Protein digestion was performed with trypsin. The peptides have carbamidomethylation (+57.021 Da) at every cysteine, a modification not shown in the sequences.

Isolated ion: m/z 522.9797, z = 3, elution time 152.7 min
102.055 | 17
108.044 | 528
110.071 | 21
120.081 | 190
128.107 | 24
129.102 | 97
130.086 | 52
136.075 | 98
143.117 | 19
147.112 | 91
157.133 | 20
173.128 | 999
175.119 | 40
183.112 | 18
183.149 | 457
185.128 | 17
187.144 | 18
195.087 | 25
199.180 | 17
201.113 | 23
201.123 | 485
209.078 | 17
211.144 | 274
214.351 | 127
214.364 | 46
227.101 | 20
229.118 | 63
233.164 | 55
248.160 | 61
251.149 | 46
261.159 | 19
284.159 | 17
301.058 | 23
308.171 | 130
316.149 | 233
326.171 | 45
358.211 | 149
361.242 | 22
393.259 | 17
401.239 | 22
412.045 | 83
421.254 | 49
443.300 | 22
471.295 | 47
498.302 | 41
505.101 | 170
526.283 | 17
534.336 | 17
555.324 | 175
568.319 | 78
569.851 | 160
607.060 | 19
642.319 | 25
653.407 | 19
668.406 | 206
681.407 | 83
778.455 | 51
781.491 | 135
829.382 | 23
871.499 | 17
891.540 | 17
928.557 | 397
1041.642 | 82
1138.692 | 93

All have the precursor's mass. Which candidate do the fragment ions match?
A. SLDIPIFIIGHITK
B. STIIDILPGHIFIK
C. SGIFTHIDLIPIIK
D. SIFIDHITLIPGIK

Best fit: A
Number of matched b and y ions: 14 for A, 1 for B, 2 for C and 2 for D.

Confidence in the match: 0.99
Peaks accounted for:
* 147.11 = y(1) +K
* 248.16 = y(2) +T
* 361.24 = y(3) +I
* 498.30 = y(4) +H
* 555.32 = y(5) +G
* 668.41 = y(6) +I
* 781.49 = y(7) +I
* 928.56 = y(8) +F
* 1041.64 = y(9) +I
* 1138.69 = y(10) +P
* 569.85 = y(10) 2+
* 201.12 = b(2) +SL
* 316.15 = b(3) +D
* 526.28 = b(5) +IP
* 129.10 = y(1)-H2O
* 130.09 = y(1)-NH3
* 183.11 = b(2)-H2O
* 173.13 = a(2)
* 183.15 = int. IP-CO
* 195.09 = int. GH
* 211.14 = int. IP
* 229.12 = int. LD
* 233.16 = int. IF-CO
* 251.15 = int. HI
* 261.16 = int. IF
* 308.17 = int. IGH
* 326.17 = int. DIP
* 358.21 = int. PIF
* 421.25 = int. IIGH
* 471.30 = int. IPIF
* 110.07 = Imm-H
* 120.08 = Imm-F